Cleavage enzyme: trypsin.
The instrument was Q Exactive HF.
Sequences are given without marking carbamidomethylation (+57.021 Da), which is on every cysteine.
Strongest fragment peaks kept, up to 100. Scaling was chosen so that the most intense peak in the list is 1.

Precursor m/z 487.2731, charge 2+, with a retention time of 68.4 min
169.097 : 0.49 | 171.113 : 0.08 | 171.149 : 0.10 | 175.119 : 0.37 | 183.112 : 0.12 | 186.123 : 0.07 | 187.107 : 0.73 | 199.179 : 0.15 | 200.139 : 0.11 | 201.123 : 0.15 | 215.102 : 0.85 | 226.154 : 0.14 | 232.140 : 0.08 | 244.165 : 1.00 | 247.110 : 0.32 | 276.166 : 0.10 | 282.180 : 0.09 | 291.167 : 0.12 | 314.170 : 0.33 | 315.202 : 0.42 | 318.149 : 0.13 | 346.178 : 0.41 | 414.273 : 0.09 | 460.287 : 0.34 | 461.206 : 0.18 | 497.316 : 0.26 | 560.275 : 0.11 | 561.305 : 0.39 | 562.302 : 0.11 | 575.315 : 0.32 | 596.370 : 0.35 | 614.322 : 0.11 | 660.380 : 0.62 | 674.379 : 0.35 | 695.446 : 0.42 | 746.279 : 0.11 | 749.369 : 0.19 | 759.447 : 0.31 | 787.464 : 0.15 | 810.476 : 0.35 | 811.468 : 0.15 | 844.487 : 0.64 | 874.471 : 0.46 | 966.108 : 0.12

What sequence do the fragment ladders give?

Precursor m/z = 487.2731, charge = 2+, neutral mass = 972.532 Da.

The y series goes from the C-terminus, and its starting value is water plus a proton (19.018):
y2 244.165: +225.147 = a gap consistent with K + P
y3 315.202: +71.037 = A
y4 414.273: +99.071 = V
y5 561.305: +147.032 = M(+15.99)
y6 660.380: +99.075 = V
y7 759.447: +99.067 = V
y8 874.471: +115.024 = D
Difference between MH+ and the last y ion: 99.07 = V

b series read N-terminus first; origin at a proton (1.007):
b2 215.102: +214.095 = a gap consistent with D + V
b3 314.170: +99.068 = V
b5 560.275: +246.105 = a gap consistent with M(+15.99) + V

These steps get as far as VDVVM[Oxidation]VA[gap 225.147], leaving the gaps open.

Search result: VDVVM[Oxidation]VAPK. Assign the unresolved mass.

225.147 = PK (calculated 225.148)
Total: 972.531 Da calculated, 972.532 Da from the precursor.

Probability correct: 99%
Annotated peaks:
169.097,internal AP
171.113,internal VA
187.107,a2+
215.102,b2+
226.154,y2-H2O+
244.165,y2+
247.110,internal VM[Oxidation]
314.170,b3+
315.202,y3+
318.149,internal M[Oxidation]VA
346.178,internal VVM[Oxidation]
414.273,y4+
461.206,internal DVVM[Oxidation]
560.275,b5+
561.305,y5+
660.380,y6+
695.446,y7-CH4SO+
759.447,y7+
810.476,y8-CH4SO+
874.471,y8+